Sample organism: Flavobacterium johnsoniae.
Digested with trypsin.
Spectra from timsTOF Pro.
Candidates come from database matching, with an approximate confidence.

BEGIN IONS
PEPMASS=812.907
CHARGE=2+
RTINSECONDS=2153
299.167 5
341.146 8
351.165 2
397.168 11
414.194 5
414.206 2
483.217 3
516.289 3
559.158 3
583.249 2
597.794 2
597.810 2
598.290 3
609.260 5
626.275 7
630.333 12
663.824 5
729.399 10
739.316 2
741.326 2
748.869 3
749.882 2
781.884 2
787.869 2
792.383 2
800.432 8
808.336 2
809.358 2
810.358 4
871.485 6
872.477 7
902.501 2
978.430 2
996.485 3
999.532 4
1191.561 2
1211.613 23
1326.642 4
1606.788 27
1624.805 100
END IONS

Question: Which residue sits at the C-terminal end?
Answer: R, that is, arginine.

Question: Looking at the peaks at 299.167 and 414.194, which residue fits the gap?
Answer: The spacing comes out at 115.027. That corresponds to aspartate (D), residue mass 115.027.

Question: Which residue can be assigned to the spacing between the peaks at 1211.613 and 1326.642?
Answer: Subtraction gives 115.029, which matches the residue mass of aspartate (D) (115.027).

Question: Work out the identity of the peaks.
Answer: 516.289 y4, 630.333 y5, 729.399 y6, 800.432 y7, 871.485 y8, 999.532 y9, 1211.613 y11, 1326.642 y12, 663.824 y12^2, 748.869 y14^2, 299.167 b3, 414.194 b4, 626.275 b6, 597.794 y11-NH3^2, 397.168 b4-NH3, 609.260 b6-NH3, 808.336 b8-NH3, 1191.561 b12-NH3, 1624.805 precursor, 341.146 internal PDQ, 483.217 internal PDQAA

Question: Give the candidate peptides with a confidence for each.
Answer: QGIDPDQAAVNVQNR, 0.99

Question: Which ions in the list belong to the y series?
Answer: y4, y5, y6, y7, y8, y9, y11, y12 and y14.

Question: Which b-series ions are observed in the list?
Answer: b3, b4 and b6.